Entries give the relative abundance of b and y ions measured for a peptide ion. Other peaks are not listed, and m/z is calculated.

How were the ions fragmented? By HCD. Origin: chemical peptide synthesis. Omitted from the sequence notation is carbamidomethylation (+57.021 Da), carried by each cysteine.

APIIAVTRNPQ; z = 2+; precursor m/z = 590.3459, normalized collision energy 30
147.076 5 y1
169.097 38 b2
244.129 24 y2
282.181 54 b3
358.172 4 y3
395.265 29 b4
449.759 1 y8++
466.302 15 b5
468.785 3 b9++
514.273 10 y4
554.827 11 y10++
565.371 4 b6
615.321 35 y5
714.389 47 y6
785.426 100 y7
822.520 4 b8
898.510 61 y8
936.562 13 b9
1011.595 19 y9

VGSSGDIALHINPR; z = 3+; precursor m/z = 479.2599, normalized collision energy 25
157.097 16 b2
244.129 3 b3
272.172 3 y2
318.682 3 y5++
375.224 1 y6++
386.215 5 y3
410.743 3 y7++
467.285 7 y8++
499.299 6 y4
524.799 4 y9++
553.309 18 y10++
596.825 20 y11++
631.330 2 b13++
636.358 11 y5
640.341 50 y12++
668.852 100 y13++
749.442 5 y6
820.479 6 y7

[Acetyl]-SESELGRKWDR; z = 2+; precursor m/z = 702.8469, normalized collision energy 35
130.050 13 b1
175.119 100 y1
259.092 5 b2
290.146 7 y2
346.124 13 b3
409.225 3 y6++
465.767 18 y7++
475.167 7 b4
476.225 10 y3
530.288 2 y8++
573.804 25 y9++
588.251 2 b5
604.320 17 y4
615.791 2 b10++
929.469 6 b8
1230.575 35 b10

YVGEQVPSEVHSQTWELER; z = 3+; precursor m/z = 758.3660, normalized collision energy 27
175.119 3 y1
263.139 23 b2
320.160 6 b3
417.246 2 y3
449.203 5 b4
546.288 2 y4
577.262 5 b5
593.286 3 y9++
642.820 4 y10++
676.330 7 b6
707.341 3 y11++
732.367 2 y5
750.857 3 y12++
799.384 100 y13++
833.415 3 y6
848.918 21 y14++
912.947 9 y15++
961.474 2 y7
977.469 4 y16++
1005.979 64 y17++
1048.506 7 y8
1055.514 2 y18++
1185.565 6 y9
1284.633 2 y10
1597.760 7 y13